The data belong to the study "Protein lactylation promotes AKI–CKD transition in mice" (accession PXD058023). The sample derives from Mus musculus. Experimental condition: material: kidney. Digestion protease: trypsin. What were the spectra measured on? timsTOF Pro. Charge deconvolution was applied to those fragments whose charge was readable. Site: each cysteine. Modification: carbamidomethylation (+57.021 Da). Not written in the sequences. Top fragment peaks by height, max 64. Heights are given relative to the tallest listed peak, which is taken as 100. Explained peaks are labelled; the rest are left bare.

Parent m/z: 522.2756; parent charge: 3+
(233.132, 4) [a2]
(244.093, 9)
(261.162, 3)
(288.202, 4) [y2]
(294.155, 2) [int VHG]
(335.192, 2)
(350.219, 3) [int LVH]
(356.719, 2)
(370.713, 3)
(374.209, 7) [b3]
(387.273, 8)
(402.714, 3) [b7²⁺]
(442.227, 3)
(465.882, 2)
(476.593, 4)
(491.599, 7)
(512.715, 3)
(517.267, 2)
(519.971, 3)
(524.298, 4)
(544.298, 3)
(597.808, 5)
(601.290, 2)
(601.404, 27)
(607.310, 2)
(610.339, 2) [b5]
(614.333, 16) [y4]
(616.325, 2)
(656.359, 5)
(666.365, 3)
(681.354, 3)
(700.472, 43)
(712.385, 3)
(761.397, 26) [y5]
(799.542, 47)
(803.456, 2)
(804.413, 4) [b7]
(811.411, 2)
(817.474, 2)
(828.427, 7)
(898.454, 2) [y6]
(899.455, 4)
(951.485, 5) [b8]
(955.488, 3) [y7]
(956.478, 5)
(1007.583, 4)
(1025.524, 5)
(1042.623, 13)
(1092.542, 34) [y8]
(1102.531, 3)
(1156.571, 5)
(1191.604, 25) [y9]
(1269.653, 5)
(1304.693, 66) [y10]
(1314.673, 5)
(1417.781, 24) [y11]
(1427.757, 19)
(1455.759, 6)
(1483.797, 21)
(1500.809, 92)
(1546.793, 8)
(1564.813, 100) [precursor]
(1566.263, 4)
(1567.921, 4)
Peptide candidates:
1. M[+15.9949]LLVHGHFYYIR (prob. 99%)
Theoretical neutral mass: 1563.8020 Da | Explained intensity: 44% | Order not fixed by the main ion series: I11-R12